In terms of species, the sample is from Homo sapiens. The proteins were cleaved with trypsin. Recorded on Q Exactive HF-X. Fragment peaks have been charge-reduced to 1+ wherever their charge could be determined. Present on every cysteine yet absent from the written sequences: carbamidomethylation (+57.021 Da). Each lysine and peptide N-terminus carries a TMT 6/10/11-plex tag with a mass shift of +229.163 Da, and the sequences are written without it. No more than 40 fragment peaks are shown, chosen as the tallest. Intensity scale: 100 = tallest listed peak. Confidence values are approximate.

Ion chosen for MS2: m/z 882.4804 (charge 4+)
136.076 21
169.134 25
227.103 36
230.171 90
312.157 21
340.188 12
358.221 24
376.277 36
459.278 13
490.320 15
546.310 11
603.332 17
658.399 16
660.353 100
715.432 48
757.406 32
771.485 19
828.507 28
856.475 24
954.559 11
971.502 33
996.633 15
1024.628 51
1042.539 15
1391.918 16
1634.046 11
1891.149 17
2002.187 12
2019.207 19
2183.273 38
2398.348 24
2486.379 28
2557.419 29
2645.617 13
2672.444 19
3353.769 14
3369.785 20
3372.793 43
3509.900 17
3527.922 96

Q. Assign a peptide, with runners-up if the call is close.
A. QTSGGPVDASSEYQQELERELFKLK
Match confidence: high

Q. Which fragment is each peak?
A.
m/z 136.076: imm(Y)
m/z 230.171: whole tag
m/z 312.157: internal PVD
m/z 376.277: y1
m/z 459.278: b2
m/z 546.310: b3
m/z 603.332: b4
m/z 660.353: b5
m/z 757.406: b6
m/z 856.475: b7
m/z 971.502: b8
m/z 1042.539: b9
m/z 1391.918: y7
m/z 1634.046: y9
m/z 1891.149: y11
m/z 2002.187: y12-NH3
m/z 2019.207: y12
m/z 2398.348: y15

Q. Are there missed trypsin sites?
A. Yes, 2; the enzyme did not cut after R19 and K23.

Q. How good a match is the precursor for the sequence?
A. Referenced to the computed m/z of 882.4804, the error is 0.0 ppm.

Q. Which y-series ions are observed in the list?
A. y1, y7, y9, y11, y12 and y15.

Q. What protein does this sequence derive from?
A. ATP synthase peripheral stalk subunit F6, mitochondrial (ATP5PF, P18859), residues 55 to 79.